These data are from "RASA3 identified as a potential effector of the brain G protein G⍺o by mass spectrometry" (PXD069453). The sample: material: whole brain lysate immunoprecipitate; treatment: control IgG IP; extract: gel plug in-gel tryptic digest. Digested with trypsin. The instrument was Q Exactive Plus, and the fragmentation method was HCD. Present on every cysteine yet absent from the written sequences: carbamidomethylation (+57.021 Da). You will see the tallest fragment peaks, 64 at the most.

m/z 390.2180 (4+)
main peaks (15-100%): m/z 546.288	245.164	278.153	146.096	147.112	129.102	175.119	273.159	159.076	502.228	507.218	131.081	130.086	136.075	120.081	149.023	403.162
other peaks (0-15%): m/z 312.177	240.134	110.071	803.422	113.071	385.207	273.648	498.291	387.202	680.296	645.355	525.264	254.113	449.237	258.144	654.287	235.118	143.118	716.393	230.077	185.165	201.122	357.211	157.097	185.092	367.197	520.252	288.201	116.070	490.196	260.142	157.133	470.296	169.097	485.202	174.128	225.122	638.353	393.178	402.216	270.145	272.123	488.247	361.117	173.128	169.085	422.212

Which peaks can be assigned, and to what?
175.119 → y1
312.177 → y2
449.237 → y3
225.122 → y3^2
546.288 → y4
273.648 → y4^2
645.355 → y5
716.393 → y6
803.422 → y7
402.216 → y7^2
159.076 → b2
525.264 → b6-18
638.353 → b7-18
131.081 → a2
240.134 → int. VSA-18
254.113 → int. PSS-18
258.144 → int. VSA
272.123 → int. PSS
357.211 → int. VSAV
385.207 → int. PSSL
498.291 → int. PSSLL
110.071 → Imm-H

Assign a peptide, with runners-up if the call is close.
GTPSSLLVSAVPHHR [very strong, 99%]